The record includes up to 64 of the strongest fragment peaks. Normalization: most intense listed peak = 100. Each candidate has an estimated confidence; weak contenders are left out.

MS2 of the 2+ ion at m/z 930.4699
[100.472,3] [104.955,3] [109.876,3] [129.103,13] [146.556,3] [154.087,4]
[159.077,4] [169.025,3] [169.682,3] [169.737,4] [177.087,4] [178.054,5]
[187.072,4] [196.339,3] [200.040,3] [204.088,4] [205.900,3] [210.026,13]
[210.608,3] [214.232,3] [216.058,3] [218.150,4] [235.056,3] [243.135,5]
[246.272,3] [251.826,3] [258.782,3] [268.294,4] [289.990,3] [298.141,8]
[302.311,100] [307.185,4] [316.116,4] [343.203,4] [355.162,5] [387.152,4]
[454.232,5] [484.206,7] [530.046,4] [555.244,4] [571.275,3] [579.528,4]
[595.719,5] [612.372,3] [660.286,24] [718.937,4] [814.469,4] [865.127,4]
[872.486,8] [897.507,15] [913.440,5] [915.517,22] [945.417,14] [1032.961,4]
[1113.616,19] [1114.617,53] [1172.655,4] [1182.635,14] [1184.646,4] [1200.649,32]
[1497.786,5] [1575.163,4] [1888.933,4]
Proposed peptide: KPVTVSTTTPTSPAEGEAS
Estimated probability: 90%
Modifications: none
Elemental formula: C78H130N20O32
Calculated monoisotopic mass: 1858.9160 Da
Error: +5.0 ppm
Intensity explained: 38%
Bond coverage: 7 of 18
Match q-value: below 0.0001
Neutral mass: 1858.925 Da
Residues whose order the peaks leave open: K1-S6, P10-T11, P13-E15, G16-E17, A18-S19
What each peak is:
| m/z | ion |
|---|---|
| 159.077 | y2-H2O+ |
| 177.087 | y2+ |
| 298.141 | int(PAE) |
| 316.116 | int(EGE) |
| 355.162 | int(PAEG) |
| 387.152 | int(AEGE) |
| 454.232 | int(PTSPA) |
| 484.206 | int(PAEGE) |
| 555.244 | int(PAEGEA) |
| 612.372 | b6+ |
| 660.286 | y7+ |
| 814.469 | b8+ |
| 897.507 | b9-H2O+ |
| 915.517 | b9+ |
| 945.417 | y10+ |
| 1113.616 | b11+ |
| 1172.655 | a12+ |
| 1182.635 | b12-H2O+ |
| 1200.649 | b12+ |
| 1497.786 | b15+ |

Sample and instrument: The sample was sourced from Bos taurus. Conditions of this sample: material: in vitro matured oocytes (pool of 200). Protease: trypsin. Mass spectrometer used: Q Exactive.